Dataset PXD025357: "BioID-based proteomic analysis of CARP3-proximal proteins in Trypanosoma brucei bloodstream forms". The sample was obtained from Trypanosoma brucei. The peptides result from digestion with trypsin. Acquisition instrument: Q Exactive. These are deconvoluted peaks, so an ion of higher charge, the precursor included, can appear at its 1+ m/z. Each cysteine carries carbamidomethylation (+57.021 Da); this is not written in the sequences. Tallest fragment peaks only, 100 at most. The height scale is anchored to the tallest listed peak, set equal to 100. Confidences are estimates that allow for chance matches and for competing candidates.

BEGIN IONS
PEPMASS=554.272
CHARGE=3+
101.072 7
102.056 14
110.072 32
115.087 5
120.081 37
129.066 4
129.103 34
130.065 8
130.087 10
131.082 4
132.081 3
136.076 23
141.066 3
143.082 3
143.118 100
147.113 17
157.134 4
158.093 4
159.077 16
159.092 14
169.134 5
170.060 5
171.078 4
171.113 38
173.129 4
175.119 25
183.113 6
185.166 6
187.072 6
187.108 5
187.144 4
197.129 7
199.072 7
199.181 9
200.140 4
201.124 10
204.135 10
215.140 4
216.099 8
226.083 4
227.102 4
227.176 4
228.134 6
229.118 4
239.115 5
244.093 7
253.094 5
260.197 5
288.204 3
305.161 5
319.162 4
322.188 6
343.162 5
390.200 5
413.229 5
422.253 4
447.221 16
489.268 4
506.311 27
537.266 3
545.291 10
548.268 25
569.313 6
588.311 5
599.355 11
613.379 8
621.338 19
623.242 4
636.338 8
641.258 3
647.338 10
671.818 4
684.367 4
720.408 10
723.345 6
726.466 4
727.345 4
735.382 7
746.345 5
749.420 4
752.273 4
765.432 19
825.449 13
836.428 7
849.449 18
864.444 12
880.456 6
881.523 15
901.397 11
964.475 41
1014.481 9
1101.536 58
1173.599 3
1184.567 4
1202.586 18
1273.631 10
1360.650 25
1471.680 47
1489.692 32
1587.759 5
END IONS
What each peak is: {"F immonium": 120.081, "y1-H2O": 129.103, "H immonium": 110.072, "y6": 548.268, "y1": 147.113, "b2": 159.077, "y5": 447.221, "W immonium": 159.092, "b9": 901.397, "y1-NH3": 130.087, "y2": 204.135, "y7": 647.338, "b10": 1014.481, "int GAD": 244.093, "y4": 390.200, "y2-NH3": 187.108, "y3": 319.162, "a2": 131.082, "b2-H2O": 141.066}
Interpretation: GTWSHAGFGLVTGADGK (confidence 98%)
Chemical formula: C74H109N21O23
Theoretical neutral mass: 1659.8005 Da
Bond coverage: 9 of 16
Precursor neutral mass: 1659.794 Da
Residues whose order the peaks leave open: G1-T2, W3-G9
Probable co-eluting peptide: AVESATHDEVDALFR (3+, m/z 553.94): b2 171.113, y1 175.119, y2 322.188, y4 506.311, y5 621.338, y6 720.408, y7 849.449, y8 964.475, y9 1101.536, y10 1202.586, y12 1360.650, y13 1489.692